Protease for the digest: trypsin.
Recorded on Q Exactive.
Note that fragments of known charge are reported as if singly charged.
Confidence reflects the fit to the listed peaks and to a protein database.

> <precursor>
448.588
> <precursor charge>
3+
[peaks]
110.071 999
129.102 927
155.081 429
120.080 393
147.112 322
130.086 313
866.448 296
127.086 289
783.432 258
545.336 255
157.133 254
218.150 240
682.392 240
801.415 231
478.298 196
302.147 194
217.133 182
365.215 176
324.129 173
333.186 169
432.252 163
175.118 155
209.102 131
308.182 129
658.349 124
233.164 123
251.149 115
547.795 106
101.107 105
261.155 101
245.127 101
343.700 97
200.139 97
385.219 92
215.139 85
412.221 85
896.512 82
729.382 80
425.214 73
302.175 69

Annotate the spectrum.
147.112  y1 +K
218.150  y2 +A
365.215  y3 +F
478.298  y4 +L
308.182  y5++ +H
343.700  y6++ +A
801.415  y7 +D
658.349  b6
729.382  b7 +A
866.448  b8 +H
129.102  y1-H2O
130.086  y1-NH3
200.139  y2-H2O
425.214  b8-NH3++
101.107  a1
127.086  internal GP-CO
155.081  internal GP
209.102  internal AH
217.133  internal PF-CO
245.127  internal PF
251.149  internal HL
302.147  internal GPF
324.129  internal DAH
110.071  imm. H
120.080  imm. F

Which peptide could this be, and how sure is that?
KGPFIDAHLFAK
Certainty: high

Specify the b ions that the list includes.
b6, b7 and b8.

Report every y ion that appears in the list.
y1, y2, y3, y4, y5, y6 and y7.

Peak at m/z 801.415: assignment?
The ion observed at m/z 801.415 is y7. It represents the last 7 residues (DAHLFAK), charge 1+.